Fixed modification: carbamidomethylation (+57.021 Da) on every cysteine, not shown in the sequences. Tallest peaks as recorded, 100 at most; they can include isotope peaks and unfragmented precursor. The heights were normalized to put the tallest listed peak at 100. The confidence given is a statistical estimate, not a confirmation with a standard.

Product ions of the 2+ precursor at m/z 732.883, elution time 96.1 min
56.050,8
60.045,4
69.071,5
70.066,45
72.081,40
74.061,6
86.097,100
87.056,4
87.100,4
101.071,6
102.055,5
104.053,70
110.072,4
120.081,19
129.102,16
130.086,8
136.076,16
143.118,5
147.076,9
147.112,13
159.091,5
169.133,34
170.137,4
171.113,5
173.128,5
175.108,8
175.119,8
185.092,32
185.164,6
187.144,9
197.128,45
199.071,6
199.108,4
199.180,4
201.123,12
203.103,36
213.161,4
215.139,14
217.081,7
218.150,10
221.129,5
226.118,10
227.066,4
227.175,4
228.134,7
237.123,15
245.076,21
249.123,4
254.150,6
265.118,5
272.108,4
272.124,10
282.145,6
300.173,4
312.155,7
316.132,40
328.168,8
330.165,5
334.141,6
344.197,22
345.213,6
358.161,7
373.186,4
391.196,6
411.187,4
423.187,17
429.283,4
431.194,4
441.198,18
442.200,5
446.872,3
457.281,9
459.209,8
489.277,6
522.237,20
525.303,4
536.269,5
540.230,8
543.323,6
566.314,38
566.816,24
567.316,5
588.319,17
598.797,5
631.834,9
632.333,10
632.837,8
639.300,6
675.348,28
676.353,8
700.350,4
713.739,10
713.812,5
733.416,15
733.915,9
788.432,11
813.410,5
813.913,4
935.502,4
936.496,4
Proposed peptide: TTMPVFISPAAMAK (prob. 0.99)
Modified residues: none; Molecular formula: C66H109N15O18S2; Calculated mass: 1463.7516 Da; Bond coverage: 9 of 13; Protein match: L-lactate dehydrogenase (cytochrome) (CNAG_01229, J9VKD7); Position in protein: 251-264; Protein's organism: Cryptococcus neoformans; Order taken from the database: P9-M12
Fragment ions: 60.05 -> immonium S, 70.07 -> immonium P, 72.08 -> immonium V, 74.06 -> a1, 86.10 -> immonium L/I, 87.10 -> immonium L/I 13C, 104.05 -> immonium M, 120.08 -> immonium F, 129.10 -> y1-H2O, 130.09 -> y1-NH3, 147.11 -> y1, 169.13 -> PV-CO internal, 170.14 -> PV-CO internal 13C, 175.11 -> a2, 185.09 -> b2-H2O, 197.13 -> PV internal, 201.12 -> y2-NH3, 203.10 -> b2, 218.15 -> y2, 316.13 -> b3-H2O, 328.17 -> MPV internal, 334.14 -> b3, 344.20 -> PVF internal, 431.19 -> b4, 457.28 -> PVFI internal, 566.31 -> y11 2+, 566.82 -> y11 2+ 13C, 567.32 -> y11 2+ 13C2, 588.32 -> y6, 631.83 -> y12 2+, 632.33 -> y12 2+ 13C, 632.84 -> y12 2+ 13C2, 675.35 -> y7, 676.35 -> y7 13C, 788.43 -> y8, 935.50 -> y9, 936.50 -> y9 13C

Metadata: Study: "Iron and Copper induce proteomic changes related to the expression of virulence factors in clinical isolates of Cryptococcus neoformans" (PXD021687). Derived from Cryptococcus neoformans VNI. Experimental condition: strain: clinical isolate 2807 (VNI); material: cytoplasmic protein extract of yeast cells; medium: minimal medium. Proteins were subjected to digestion with trypsin. Instrument used: Q Exactive HF.